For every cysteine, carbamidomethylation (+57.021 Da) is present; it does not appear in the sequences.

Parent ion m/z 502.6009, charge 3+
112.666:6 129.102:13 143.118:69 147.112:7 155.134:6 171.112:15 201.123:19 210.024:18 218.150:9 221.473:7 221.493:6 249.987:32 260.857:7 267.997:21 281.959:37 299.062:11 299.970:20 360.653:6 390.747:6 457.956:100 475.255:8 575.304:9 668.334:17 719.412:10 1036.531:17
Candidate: GLADISTEMKELAK
Estimated probability: 0.99
Elemental formula: C64H112N16O23S; Intensity explained: 41%; Cleavages seen: 7 of 13; Observed mass: 1504.781 Da; Order not fixed by the main ion series: G1-L2, A3-D4, T7-E8, M9-L12
Peak assignments: 143.118 a2; 201.123 y2-NH3; 668.334 y12²⁺; 1036.531 y9; 171.112 b2; 129.102 y1-H2O; 719.412 y6; 575.304 y10²⁺; 218.150 y2; 475.255 y8²⁺; 147.112 y1

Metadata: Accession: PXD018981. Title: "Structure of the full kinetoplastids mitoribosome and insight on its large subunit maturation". Organisms in this study: Leishmania tarentolae and Trypanosoma cruzi cruzi. The digesting enzyme was trypsin. Instrument | Q Exactive.